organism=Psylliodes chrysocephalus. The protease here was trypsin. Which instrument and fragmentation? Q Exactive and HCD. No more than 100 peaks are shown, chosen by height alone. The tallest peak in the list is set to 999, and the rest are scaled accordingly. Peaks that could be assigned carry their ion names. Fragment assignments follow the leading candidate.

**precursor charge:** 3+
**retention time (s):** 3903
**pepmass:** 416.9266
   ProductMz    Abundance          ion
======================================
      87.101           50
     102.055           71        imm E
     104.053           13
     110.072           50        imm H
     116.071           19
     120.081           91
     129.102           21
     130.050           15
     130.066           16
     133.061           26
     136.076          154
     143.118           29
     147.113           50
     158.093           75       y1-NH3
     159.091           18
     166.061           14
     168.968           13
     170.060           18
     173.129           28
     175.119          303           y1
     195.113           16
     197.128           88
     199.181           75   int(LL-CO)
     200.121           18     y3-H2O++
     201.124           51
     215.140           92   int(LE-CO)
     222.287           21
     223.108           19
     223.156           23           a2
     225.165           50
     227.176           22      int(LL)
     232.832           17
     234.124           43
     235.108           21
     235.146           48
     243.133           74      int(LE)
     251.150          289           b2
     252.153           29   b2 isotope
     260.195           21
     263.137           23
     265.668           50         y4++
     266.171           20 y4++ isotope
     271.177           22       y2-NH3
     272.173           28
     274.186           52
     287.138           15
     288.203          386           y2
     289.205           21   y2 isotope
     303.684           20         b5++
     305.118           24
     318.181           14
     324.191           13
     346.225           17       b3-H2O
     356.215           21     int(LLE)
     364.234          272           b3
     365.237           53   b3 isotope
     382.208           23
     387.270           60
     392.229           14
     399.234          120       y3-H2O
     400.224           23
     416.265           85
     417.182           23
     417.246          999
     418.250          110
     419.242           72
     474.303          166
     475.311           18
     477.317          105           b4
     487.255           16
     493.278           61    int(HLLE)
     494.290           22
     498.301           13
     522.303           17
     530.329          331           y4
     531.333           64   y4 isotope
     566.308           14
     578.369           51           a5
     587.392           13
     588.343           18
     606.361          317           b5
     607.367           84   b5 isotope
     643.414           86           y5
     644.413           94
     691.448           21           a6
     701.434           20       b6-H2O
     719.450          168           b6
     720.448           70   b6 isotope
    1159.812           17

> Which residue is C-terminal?
Arginine (R).

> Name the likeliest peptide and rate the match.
{"LHLLELIELR": 0.99}

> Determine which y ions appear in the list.
y1, y2, y4 and y5.